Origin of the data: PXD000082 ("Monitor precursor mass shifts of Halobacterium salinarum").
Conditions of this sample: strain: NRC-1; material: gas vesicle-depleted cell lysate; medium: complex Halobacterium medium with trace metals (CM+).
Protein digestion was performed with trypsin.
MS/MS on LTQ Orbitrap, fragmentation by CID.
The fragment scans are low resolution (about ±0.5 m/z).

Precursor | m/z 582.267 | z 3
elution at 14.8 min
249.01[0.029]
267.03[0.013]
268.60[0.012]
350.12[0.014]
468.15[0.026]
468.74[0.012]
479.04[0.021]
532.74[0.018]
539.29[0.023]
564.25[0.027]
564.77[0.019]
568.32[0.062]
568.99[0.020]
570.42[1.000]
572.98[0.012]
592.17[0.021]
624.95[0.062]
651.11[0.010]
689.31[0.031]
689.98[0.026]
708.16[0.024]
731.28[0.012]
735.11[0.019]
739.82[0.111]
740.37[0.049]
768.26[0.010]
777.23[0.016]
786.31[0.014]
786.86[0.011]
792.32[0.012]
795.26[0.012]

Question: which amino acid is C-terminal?
Histidine [H].

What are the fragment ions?
* 708.16 = y_7+
* 468.15 = y_9++
* 568.32 = y_11++
* 624.95 = y_12++
* 689.31 = y_13++
* 739.82 = y_14++
* 479.04 = b_4-H2O+
* 592.17 = b_5-H2O+

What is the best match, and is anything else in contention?
EHTELAENLGDHATAH
Match confidence: 0.99

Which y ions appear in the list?
y7, y9, y11, y12, y13 and y14.

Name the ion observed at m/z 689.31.
The m/z 689.31 peak is y_13++, meaning the last 13 residues (ELAENLGDHATAH), charge 2+.